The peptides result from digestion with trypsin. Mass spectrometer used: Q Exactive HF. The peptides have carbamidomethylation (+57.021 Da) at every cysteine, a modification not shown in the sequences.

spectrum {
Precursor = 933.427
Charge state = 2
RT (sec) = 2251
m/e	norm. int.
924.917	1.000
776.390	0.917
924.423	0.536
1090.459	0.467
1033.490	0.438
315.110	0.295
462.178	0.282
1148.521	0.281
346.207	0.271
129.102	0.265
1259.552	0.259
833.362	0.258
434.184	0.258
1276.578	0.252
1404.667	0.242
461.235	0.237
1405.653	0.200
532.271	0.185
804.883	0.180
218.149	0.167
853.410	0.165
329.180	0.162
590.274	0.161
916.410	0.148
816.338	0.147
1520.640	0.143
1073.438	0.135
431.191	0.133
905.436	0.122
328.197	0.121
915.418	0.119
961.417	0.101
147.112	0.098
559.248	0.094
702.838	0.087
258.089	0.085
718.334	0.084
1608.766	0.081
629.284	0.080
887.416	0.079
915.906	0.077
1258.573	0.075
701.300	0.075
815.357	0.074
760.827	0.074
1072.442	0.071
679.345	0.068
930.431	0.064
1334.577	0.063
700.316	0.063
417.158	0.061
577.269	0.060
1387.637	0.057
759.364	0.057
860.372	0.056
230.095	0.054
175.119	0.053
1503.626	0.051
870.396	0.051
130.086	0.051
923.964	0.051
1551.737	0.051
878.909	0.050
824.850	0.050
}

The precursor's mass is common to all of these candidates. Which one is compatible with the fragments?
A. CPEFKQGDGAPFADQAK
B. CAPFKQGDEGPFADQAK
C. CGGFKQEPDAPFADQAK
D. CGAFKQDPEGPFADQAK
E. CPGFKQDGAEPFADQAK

E, that is, CPGFKQDGAEPFADQAK.

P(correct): 0.99
Peak assignments: 129.102 y1-H2O+, 130.086 y1-NH3+, 147.112 y1+, 218.149 y2+, 230.095 a2+, 258.089 b2+, 315.110 b3+, 328.197 y3-H2O+, 329.180 y3-NH3+, 346.207 y3+, 431.191 PFAD internal, 434.184 a4+, 461.235 y4+, 462.178 b4+, 532.271 y5+, 559.248 PFADQ internal, 590.274 b5+, 679.345 y6+, 700.316 b6-H2O+, 701.300 b6-NH3+, 702.838 y13++, 718.334 b6+, 759.364 y7-NH3+, 760.827 b14++, 776.390 y7+, 804.883 y15++, 815.357 b7-H2O+, 816.338 b7-NH3+, 824.850 b15++, 833.362 b7+, 853.410 y16++, 860.372 b16++, 887.416 y8-H2O+, 905.436 y8+, 924.423 p-H2O++, 924.917 p-NH3++, 961.417 b9+, 1033.490 y10+, 1072.442 b10-H2O+, 1073.438 b10-NH3+, 1090.459 b10+, 1148.521 y11+, 1258.573 y12-H2O+, 1259.552 y12-NH3+, 1276.578 y12+, 1334.577 b12+, 1404.667 y13+, 1503.626 b14-NH3+, 1520.640 b14+, 1551.737 y14+, 1608.766 y15+